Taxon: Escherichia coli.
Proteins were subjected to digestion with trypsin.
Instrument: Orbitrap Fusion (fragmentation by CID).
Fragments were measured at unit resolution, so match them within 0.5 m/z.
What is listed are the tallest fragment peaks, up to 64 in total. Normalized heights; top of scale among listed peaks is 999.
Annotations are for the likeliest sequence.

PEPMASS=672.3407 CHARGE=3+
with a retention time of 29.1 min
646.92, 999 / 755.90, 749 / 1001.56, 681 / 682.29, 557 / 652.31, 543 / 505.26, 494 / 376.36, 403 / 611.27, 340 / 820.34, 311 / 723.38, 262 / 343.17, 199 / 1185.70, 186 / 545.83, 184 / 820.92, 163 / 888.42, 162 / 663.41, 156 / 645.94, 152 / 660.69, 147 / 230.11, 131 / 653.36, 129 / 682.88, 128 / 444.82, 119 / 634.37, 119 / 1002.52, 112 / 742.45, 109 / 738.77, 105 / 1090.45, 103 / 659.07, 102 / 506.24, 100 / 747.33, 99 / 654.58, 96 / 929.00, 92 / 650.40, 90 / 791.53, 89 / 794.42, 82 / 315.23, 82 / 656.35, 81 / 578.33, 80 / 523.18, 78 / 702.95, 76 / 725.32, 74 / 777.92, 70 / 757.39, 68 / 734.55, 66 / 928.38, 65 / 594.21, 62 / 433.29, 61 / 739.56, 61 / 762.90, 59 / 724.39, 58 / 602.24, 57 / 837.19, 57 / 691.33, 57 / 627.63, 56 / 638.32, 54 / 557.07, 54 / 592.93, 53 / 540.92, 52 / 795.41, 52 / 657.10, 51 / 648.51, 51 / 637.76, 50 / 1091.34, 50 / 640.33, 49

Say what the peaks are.
376.36 y1
505.26 y2
652.31 y3
723.38 y4
794.42 y5
656.35 b4
757.39 b5
888.42 b6
444.82 b6^2+
1090.45 b8
545.83 b8^2+
611.27 b9^2+
646.92 b10^2+
682.29 b11^2+
755.90 b12^2+
820.34 b13^2+
634.37 y3-H2O
602.24 b9-H2O^2+
637.76 b10-H2O^2+
506.24 y2 M+1
653.36 y3 M+1
724.39 y4 M+1
795.41 y5 M+1
1091.34 b8 M+1

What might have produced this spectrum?
(+229.16)-QSPNTMSDMAAFEK(+229.16) - confident, 99%

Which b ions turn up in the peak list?
b4, b5, b6, b8, b9, b10, b11, b12 and b13.

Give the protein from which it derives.
Cytochrome bo(3) ubiquinol oxidase subunit 2 (cyoA, P0ABJ1), residues 240 to 253.

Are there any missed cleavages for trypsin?
Zero.

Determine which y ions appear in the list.
y1, y2, y3, y4 and y5.